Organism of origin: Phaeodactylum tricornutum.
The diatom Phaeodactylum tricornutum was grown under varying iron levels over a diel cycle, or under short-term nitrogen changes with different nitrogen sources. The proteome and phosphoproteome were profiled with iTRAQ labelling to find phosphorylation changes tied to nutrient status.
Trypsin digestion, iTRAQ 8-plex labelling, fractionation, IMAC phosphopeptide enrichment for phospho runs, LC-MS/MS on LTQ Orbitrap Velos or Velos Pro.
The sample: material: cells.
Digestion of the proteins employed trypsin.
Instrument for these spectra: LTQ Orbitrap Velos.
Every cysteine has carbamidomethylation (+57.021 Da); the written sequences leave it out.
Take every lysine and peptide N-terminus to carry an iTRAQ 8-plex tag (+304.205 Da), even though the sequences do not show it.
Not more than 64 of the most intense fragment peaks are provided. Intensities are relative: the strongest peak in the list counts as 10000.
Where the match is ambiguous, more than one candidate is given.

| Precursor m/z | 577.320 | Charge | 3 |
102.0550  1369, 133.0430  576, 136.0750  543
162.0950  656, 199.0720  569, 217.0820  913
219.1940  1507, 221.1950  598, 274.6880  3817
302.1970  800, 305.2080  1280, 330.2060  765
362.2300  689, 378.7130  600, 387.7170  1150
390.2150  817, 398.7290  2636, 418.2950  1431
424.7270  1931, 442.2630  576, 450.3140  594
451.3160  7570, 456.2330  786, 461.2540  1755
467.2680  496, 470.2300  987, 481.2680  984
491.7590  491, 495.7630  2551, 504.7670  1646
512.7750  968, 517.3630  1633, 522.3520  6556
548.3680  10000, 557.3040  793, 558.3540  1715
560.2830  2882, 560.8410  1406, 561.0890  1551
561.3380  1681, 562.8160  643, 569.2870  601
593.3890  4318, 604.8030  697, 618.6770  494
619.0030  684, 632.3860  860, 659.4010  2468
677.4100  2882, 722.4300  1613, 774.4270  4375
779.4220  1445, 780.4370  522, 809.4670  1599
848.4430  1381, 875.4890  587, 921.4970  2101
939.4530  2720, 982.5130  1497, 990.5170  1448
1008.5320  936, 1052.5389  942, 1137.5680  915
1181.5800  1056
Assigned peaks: y1 +K 451.3160, y2 +A 522.3520, y3 +A 593.3890, y4 +E 722.4300, y5 +S 809.4670, b1 +G 362.2300, b3 +PV 558.3540, b4 +T 659.4010, b5 +N[Deamidated] 774.4270, b6 +F 921.4970, b7 +S 1008.5320, b8 +E 1137.5680, b7-H2O 990.5170, immonium E 102.0550
Candidate: GPVTN[Deamidated]FSEAAK
Match probability: 99%
Mods: deamidation on N5; Calculated monoisotopic mass: 1728.9508 Da; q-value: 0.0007; From protein: glutamate-1-semialdehyde 2,1-aminomutase (PTTT1_LOCUS9835, A0A8J9S1V9); Position in protein: 349-359; Organism: Phaeodactylum tricornutum; Measured neutral mass: 1728.938 Da; Residues whose order the peaks leave open: P2-V3